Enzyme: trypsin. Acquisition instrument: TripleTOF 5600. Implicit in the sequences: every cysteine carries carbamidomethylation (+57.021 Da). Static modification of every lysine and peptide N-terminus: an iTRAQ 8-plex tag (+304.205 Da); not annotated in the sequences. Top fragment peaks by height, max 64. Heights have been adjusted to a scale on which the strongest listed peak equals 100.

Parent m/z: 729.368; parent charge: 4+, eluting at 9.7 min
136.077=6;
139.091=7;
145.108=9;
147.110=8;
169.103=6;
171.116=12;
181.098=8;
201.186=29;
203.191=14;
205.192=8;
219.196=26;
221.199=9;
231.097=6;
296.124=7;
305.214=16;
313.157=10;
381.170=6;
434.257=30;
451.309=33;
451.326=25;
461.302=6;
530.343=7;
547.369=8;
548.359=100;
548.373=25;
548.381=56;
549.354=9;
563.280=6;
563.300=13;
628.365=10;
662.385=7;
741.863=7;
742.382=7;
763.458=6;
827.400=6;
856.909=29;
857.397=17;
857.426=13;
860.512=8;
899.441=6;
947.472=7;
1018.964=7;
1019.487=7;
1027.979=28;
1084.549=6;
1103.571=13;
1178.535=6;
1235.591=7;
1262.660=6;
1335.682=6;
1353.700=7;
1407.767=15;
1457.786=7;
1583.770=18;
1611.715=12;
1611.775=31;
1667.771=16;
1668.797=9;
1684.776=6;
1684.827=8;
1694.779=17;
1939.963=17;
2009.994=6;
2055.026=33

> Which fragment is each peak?
m/z 136.077: Imm-Y
m/z 305.214: tag ion
m/z 434.257: b1
m/z 451.326: y1
m/z 548.373: y2
m/z 563.300: b2
m/z 741.863: b10^2+
m/z 763.458: y4
m/z 827.400: b4
m/z 856.909: b12^2+
m/z 860.512: y5
m/z 1019.487: b15-17^2+
m/z 1027.979: b15^2+
m/z 1084.549: b6
m/z 1335.682: b9-18
m/z 1353.700: b9
m/z 1611.775: b11
m/z 1939.963: b14

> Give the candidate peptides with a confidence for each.
EEYTTRPATEETINDPTNPK - very high

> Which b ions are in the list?
b1, b2, b4, b6, b9, b10, b11, b12, b14 and b15.

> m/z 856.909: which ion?
At m/z 856.909 the ion is b12^2+, which denotes the first 12 residues (EEYTTRPATEET), charge 2+.

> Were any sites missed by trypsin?
None.